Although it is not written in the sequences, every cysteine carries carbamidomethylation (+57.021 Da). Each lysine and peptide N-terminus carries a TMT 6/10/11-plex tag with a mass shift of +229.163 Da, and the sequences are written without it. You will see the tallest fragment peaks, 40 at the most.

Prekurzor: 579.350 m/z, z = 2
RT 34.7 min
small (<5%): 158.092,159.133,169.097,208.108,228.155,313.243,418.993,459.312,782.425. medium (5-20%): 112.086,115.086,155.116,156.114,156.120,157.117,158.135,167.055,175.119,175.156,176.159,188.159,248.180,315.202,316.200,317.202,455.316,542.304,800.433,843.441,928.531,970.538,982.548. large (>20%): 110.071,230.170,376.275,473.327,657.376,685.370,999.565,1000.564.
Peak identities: [(230.170, "intact tag"), (317.202, "b1"), (376.275, "y1"), (455.316, "y2-18"), (473.327, "y2"), (657.376, "a5"), (685.370, "b5"), (782.425, "b6")]
Best match: SPGVDPK (confidence 60%); or VSGPDPK (confidence 30%)

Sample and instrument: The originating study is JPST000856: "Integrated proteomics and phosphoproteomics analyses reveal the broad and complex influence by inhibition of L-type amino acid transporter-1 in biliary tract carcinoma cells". Origin (species): Homo sapiens. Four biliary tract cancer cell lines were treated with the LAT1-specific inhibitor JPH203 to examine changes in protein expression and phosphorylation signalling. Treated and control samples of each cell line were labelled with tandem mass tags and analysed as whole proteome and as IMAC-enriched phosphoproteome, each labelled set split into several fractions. Recorded for this sample: strain: KKU-100; material: biliary tract cancer cells; extract: IMAC phosphopeptide enrichment. The protease here was trypsin. Which instrument? Q Exactive.